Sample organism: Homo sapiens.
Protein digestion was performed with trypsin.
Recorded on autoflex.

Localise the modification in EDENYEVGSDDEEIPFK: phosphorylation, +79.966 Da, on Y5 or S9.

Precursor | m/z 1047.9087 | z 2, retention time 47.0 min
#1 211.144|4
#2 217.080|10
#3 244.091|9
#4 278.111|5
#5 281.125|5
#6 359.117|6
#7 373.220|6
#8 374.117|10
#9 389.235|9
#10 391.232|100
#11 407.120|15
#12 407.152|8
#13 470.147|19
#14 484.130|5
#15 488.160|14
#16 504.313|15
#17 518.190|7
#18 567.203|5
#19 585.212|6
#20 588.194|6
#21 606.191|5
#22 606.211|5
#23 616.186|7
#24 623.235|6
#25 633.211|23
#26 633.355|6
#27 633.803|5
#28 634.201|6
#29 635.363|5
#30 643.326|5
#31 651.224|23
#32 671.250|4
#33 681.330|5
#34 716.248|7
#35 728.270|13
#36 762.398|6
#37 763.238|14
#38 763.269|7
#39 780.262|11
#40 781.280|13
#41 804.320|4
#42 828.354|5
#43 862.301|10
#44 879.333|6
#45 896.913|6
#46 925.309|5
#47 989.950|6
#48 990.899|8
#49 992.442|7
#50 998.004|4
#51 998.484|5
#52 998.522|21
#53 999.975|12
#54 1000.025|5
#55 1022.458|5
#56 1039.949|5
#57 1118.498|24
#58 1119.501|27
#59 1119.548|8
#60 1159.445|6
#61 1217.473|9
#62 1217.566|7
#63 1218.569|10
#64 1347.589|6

EDENYEVGS[+79.9663]DDEEIPFK, with S9 as the site. On the basis of b5 at 651.224, b6 at 780.262 and b7 at 879.333, the site that fits is S9, not Y5.

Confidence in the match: confident
Matched peaks: y3 = 391.232, y4 = 504.313, y5 = 633.355, y6 = 762.398, y8 = 992.442, y9 = 1159.445, y13²⁺ = 804.320, b3 = 374.117, b4 = 488.160, b5 = 651.224, b6 = 780.262, b7 = 879.333, y3-H2O = 373.220, y10-H3PO4 = 1118.498, y11-H3PO4 = 1217.566, b4-H2O = 470.147, b5-H2O = 633.211, b5-NH3 = 634.201, b6-NH3 = 763.238, b7-NH3 = 862.301, a2 = 217.080, internal IP = 211.144, internal EN = 244.091, internal NY = 278.111, internal DEN = 359.117, internal ENY = 407.152, y10-H3PO4+i = 1119.501, y11-H3PO4+i = 1218.569